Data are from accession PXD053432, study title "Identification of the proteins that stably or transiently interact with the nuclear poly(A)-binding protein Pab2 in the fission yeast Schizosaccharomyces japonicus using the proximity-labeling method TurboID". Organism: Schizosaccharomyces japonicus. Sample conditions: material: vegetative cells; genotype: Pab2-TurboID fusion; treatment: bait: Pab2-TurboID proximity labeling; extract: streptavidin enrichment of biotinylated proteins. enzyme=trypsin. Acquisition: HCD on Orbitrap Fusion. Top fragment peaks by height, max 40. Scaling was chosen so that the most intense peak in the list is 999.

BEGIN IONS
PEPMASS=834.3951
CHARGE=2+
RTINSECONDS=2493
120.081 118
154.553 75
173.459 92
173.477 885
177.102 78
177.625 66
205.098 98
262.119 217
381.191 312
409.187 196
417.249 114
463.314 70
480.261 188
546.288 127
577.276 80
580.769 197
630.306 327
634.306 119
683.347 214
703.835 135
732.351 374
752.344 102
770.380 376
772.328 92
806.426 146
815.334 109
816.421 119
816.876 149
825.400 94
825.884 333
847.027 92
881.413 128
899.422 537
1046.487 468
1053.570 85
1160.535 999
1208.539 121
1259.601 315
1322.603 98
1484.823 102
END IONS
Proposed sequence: GFGFVNFESHEAAQK, probability 99%
Modified residues: none | Calculated monoisotopic mass: 1666.7740 Da | Mass error: +1.0 ppm | Share of listed intensity explained: 67% | Source protein: Polyadenylate-binding protein (SJAG_01222, B6K033) | Species: Schizosaccharomyces japonicus | Stretches of unproven order: G1-F2, A12-K15
Fragment assignments:
  120.081 imm(F)
  177.102 a2
  205.098 b2
  262.119 b3
  381.191 a4
  409.187 b4
  417.249 y4
  546.288 y5
  580.769 y10 2+
  630.306 y11 2+
  683.347 y6
  703.835 y12 2+
  732.351 y13 2+
  752.344 b7-NH3
  770.380 y7
  825.884 p-NH3 2+
  881.413 y8-H2O
  899.422 y8
  1046.487 y9
  1160.535 y10
  1259.601 y11